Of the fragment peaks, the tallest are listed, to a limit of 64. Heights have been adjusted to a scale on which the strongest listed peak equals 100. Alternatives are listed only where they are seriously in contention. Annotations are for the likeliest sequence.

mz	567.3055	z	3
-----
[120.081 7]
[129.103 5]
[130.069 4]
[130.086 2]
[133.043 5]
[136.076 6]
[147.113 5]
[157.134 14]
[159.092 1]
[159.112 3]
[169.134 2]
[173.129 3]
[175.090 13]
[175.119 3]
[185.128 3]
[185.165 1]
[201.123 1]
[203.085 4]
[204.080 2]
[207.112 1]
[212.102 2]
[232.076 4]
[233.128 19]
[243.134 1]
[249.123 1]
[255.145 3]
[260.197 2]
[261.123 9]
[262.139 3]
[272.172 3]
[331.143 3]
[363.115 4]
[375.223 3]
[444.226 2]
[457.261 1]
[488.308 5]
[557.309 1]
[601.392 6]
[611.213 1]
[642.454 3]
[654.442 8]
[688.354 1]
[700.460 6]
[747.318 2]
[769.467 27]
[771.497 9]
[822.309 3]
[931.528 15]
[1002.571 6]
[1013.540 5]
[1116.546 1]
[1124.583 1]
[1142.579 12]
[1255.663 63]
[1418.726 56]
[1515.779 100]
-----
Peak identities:
136.076 immonium Y
157.134 a2
175.119 y1
185.128 b2
233.128 internal PY-CO
243.134 internal LE
255.145 y2-NH3
261.123 internal PY
272.172 y2
654.442 y5
747.318 internal PYLEED
769.467 y6
1013.540 y8
1142.579 y9
1255.663 y10
1418.726 y11
1515.779 y12
Peptide: ALPYLEEDDRLLPR
P(correct): 99%
Modifications: none
Chemical formula: C76H122N20O24
Matched intensity: 70%
Cleavages seen: 9 of 13
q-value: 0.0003
Organism: Nematostella vectensis
Precursor neutral mass: 1698.895 Da
Stretches of unproven order: A1-L2, E7-D8, R10-L12

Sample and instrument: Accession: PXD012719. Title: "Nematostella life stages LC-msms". Sample species: Nematostella vectensis. Enzymatic digestion was performed using trypsin. The peptides were measured on Q Exactive. Where isotope peaks gave a fragment's charge, it was converted to its singly charged m/z.